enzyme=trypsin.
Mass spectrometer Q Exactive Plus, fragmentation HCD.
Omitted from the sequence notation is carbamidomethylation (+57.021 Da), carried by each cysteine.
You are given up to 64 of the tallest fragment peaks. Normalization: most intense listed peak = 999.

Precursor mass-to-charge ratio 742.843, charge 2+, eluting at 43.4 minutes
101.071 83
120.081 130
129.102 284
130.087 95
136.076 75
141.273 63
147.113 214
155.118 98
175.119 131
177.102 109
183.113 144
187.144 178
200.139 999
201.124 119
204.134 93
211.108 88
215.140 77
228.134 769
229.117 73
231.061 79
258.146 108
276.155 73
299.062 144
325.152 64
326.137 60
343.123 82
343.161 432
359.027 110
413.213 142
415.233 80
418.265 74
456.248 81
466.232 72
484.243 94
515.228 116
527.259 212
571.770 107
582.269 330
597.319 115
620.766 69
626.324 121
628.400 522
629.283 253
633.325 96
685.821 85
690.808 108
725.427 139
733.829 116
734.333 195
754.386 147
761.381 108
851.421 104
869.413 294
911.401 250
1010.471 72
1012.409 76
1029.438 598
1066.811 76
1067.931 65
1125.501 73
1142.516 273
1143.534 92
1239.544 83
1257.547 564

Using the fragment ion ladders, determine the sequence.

Charge 2+ and m/z 742.843 put the neutral mass of the precursor at 1483.671 Da.

y-ion series, C-terminus onward, starting at 19.018 (water plus a proton):
y1 147.113: +128.095 = K
y2 276.155: +129.042 = E
y3 413.213: +137.058 = H
y4 527.259: +114.046 = N
y5 626.324: +99.065 = V
y6 754.386: +128.062 = Q
y7 869.413: +115.027 = D
y8 1029.438: +160.025 = C(+57.02)
y9 1142.516: +113.078 = L/I
y10 1257.547: +115.031 = D
MH+ exceeds the last y ion by 227.13, corresponding to a gap that could be A + R, or L/I + N, or Q + V

b ions: N-terminus first, starting mass one proton (1.007):
b2 228.134: +227.127 = a gap that could be A + R, or L/I + N, or Q + V
b3 343.161: +115.027 = D
b4 456.248: +113.087 = L/I

These steps get as far as [227.127 Da]DLCDQVNHEK, leaving the gaps open. Any L could be I.

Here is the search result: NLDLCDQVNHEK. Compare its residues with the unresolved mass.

227.127 = NL (calculated 227.127)
The peptide's calculated mass is 1483.673 Da.

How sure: 99%
Assigned peaks: imm Q at 101.071, y1-H2O at 129.102, y1-NH3 at 130.087, y1 at 147.113, a2 at 200.139, int. LD-CO at 201.124, b2-NH3 at 211.108, b2 at 228.134, int. LD at 229.117, y2-H2O at 258.146, y2 at 276.155, b3-H2O at 325.152, b3-NH3 at 326.137, b3 at 343.161, y3 at 413.213, b4 at 456.248, y8++ at 515.228, y4 at 527.259, y9++ at 571.770, y10-NH3++ at 620.766, y5 at 626.324, y10++ at 629.283, y11++ at 685.821, precursor-H2O++ at 733.829, precursor-NH3++ at 734.333, y6 at 754.386, y7 at 869.413, y8-NH3 at 1012.409, y8 at 1029.438, y9-NH3 at 1125.501, y9 at 1142.516, y10-H2O at 1239.544, y10 at 1257.547